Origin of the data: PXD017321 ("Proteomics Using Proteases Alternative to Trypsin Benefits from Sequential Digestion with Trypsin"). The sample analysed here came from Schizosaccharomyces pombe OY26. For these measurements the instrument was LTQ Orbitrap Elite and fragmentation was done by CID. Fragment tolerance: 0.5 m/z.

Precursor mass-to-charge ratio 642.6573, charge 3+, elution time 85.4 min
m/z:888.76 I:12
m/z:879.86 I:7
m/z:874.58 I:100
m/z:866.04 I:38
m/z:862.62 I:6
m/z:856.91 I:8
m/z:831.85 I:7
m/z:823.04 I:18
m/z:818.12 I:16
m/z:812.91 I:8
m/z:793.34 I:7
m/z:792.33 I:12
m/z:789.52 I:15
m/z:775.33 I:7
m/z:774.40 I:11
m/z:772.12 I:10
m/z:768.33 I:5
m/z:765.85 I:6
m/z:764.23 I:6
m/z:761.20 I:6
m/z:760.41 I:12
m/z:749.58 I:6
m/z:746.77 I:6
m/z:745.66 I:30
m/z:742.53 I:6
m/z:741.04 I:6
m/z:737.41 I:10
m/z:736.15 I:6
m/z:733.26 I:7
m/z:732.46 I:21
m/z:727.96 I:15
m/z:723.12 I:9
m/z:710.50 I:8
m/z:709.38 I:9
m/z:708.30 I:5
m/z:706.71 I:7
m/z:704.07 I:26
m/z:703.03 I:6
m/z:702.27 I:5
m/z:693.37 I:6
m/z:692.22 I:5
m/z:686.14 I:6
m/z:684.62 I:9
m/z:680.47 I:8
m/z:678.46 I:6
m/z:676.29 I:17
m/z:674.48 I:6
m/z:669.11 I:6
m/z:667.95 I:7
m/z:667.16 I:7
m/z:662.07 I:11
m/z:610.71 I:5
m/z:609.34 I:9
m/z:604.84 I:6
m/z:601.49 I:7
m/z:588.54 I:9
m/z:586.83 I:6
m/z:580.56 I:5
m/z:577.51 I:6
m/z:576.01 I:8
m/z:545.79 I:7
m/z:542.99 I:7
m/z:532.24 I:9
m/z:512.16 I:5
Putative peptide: DVATLAKHASC(+57.02)PVINGLC(+57.02)
Confidence: 90%
Molecular formula: C81H136N24O26S2
Explained intensity: 22%
Source protein: Ornithine carbamoyltransferase, mitochondrial (arg3, P31317)
Position in protein: 120-137
Observed mass: 1924.950 Da
Order not fixed by the main ion series: D1-I14
Assigned peaks:
732.46 b14++
789.52 b15++
818.12 b16++
874.58 b17++